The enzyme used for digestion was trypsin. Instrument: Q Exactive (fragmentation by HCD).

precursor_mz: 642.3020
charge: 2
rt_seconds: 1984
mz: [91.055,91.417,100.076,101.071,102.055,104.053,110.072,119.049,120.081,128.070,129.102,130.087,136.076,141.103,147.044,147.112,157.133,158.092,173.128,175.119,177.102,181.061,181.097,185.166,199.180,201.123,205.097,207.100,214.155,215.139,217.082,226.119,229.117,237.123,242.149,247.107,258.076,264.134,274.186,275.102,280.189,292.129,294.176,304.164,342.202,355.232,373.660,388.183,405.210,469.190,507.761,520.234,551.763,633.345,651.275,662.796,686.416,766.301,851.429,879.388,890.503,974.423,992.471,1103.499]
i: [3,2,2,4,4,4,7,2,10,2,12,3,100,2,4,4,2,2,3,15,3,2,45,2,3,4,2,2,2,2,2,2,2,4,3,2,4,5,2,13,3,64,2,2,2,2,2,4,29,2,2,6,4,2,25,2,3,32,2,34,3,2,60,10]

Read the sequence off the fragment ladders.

The precursor sits at m/z 642.3020 with charge 2+, so the neutral mass is 1282.589 Da.

The y ions, taken from the C-terminus, build up from water plus a proton (19.018):
y1 175.119: +156.101 = R
y2 304.164: +129.045 = E
y4 520.234: +216.070 = a gap that fits D + T, or E + S (order open)
y5 651.275: +131.041 = M
y6 766.301: +115.026 = D
y8 992.471: +226.170 = a gap consistent with L/I + L/I
Delta mass, final y ion to intact peptide (MH+): 291.13 = a gap that fits Q + Y (order open)

b series, N-terminal end first, starting from the mass of a proton (1.007):
b2 292.129: +291.122 = a gap that fits Q + Y (order open)
b3 405.210: +113.081 = L/I
b? 879.388: +474.178 = a stretch that the mass alone does not identify
Between the last b ion and the whole peptide (MH+ - H2O): 386.20 = a stretch that the mass alone does not identify

Across the two ladders, b 405.210 to the complement of y 766.301: 113.09 = L/I
Across the two ladders, b 879.388 to the complement of y 520.234: 115.02 = D
Across the two ladders, b 879.388 to the complement of y 304.164: 101.05 = T

The steps fix [gap 291.122]LLDMDTER, where a mass stands for residues that they leave open. Each L may be isoleucine.

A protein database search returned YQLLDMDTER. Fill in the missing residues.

The gap of 291.122 is YQ, calculated 291.122.
Peptide mass: 1282.586 Da (calculated).

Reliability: confident, 99%
Fragment annotation: {"175.12": "y1 +R", "304.16": "y2 +E", "520.23": "y4 +DT", "651.28": "y5 +M", "766.30": "y6 +D", "992.47": "y8 +LL", "292.13": "b2 +YQ", "405.21": "b3 +L", "879.39": "b7", "158.09": "y1-NH3", "1103.50": "y9-NH3", "551.76": "y9-H2O 2+", "275.10": "b2-NH3", "388.18": "b3-NH3", "264.13": "a2", "201.12": "internal-LD-CO", "214.16": "internal-QL-CO", "217.08": "internal-DT", "229.12": "internal-LD", "242.15": "internal-QL", "342.20": "internal-LLD", "355.23": "internal-QLL", "101.07": "immonium Q", "102.06": "immonium E", "104.05": "immonium M", "136.08": "immonium Y"}